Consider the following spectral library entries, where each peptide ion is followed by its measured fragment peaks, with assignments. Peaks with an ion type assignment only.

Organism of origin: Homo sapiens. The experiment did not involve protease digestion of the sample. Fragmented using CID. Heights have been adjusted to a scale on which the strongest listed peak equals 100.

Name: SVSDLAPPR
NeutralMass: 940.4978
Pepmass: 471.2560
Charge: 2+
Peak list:
159.113 : 8 "a2"
187.108 : 6 "b2"
274.141 : 2 "b3"
369.225 : 100 "y3"
371.154 : 3 "b4-H2O"
378.206 : 9 "y7++"
387.187 : 2 "internal SDLA"
389.167 : 5 "b4"
440.262 : 46 "y4"
462.250 : 21 "parent-H2O++"
484.240 : 16 "b5-H2O"
502.251 : 19 "b5"
545.293 : 2 "a6"
553.347 : 7 "y5"
555.277 : 31 "b6-H2O"
573.288 : 54 "b6"
668.373 : 4 "y6"
755.405 : 38 "y7"
$$$$
Est. probability: 0.99